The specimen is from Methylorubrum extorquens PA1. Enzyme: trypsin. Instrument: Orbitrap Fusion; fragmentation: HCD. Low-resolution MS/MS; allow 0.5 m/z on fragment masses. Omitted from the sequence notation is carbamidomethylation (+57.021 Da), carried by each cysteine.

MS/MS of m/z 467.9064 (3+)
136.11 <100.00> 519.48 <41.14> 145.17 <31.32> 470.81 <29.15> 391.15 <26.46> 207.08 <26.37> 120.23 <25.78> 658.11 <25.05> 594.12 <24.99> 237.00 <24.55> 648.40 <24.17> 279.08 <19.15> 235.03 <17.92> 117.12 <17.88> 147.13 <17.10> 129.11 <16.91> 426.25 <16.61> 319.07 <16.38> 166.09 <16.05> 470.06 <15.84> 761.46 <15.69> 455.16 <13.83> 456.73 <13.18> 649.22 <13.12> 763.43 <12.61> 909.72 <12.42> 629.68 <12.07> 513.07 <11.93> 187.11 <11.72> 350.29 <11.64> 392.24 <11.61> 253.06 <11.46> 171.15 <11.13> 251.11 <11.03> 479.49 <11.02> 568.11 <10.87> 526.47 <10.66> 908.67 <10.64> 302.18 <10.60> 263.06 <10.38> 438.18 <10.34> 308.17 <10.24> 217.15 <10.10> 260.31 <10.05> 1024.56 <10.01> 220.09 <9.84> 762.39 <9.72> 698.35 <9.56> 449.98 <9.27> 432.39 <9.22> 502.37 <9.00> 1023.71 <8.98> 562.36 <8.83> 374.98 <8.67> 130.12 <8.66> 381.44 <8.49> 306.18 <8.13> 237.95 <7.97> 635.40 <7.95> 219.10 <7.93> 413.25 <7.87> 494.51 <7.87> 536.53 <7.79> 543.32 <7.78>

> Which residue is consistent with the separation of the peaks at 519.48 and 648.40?
The step is 128.92; glutamate (E) has residue mass 129.04 and matches it.

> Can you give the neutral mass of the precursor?
Evaluating 3 × (m/z − 1.00728) gives 1400.697 Da.

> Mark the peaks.
y1 +K 147.13, y3 +PF 391.15, y4 +K 519.48, y4(2+) 260.31, y5 +E 648.40, y6 +I 761.46, y6(2+) 381.44, y7 +F 908.67, y8 +D 1023.71, y9(2+) +Y 594.12, y10(2+) +A 629.68, y11(2+) +G 658.11, b2 +SG 145.17, y1-18 129.11, y4-17 502.37, a2 117.12, imm(F) 120.23, imm(Y) 136.11, y5 isotope 649.22, y6 isotope 762.39

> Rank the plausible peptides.
SGAYDFIEKPFK
How sure: 99%

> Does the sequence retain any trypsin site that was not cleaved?
No missed sites.

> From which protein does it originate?
Two component, sigma54 specific, transcriptional regulator, Fis family (Mchl_3050, B7KRF2), residues 97 to 108.

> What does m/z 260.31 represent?
m/z 260.31 is identified as y4(2+), representing the last 4 residues (KPFK), charge 2+.

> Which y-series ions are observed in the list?
y1, y3, y4, y5, y6, y7, y8, y9, y10 and y11.